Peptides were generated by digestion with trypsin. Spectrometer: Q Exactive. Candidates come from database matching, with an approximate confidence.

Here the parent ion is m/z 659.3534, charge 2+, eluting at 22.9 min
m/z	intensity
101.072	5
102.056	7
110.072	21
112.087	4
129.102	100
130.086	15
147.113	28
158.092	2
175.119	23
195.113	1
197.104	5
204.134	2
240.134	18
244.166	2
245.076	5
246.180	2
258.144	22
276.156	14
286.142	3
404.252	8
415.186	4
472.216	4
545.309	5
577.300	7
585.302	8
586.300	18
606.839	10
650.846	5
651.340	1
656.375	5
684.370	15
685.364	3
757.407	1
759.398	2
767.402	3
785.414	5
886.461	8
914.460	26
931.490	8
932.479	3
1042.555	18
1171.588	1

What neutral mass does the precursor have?
1316.692 Da, which is the difference m/z − 1.00728 multiplied by 2.

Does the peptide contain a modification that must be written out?
No, nothing to report.

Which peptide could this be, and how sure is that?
{"GREELVTEKEK": "near certain"}

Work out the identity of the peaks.
102.056 [imm E], 112.087 [imm R-NH3], 129.102 [y1-H2O], 130.086 [y1-NH3], 147.113 [y1], 197.104 [b2-NH3], 258.144 [y2-H2O], 276.156 [y2], 404.252 [y3], 472.216 [b4], 577.300 [b10-H2O(2+)], 585.302 [b5], 586.300 [b10(2+)], 650.846 [prec-NH3(2+)], 656.375 [a6], 684.370 [b6], 767.402 [b7-H2O], 785.414 [b7], 886.461 [a8], 914.460 [b8], 1042.555 [b9], 1171.588 [b10]

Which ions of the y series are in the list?
y1, y2 and y3.

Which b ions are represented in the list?
b4, b5, b6, b7, b8, b9 and b10.

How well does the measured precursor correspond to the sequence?
The deviation from the calculated m/z of 659.3541 is -1.0 ppm.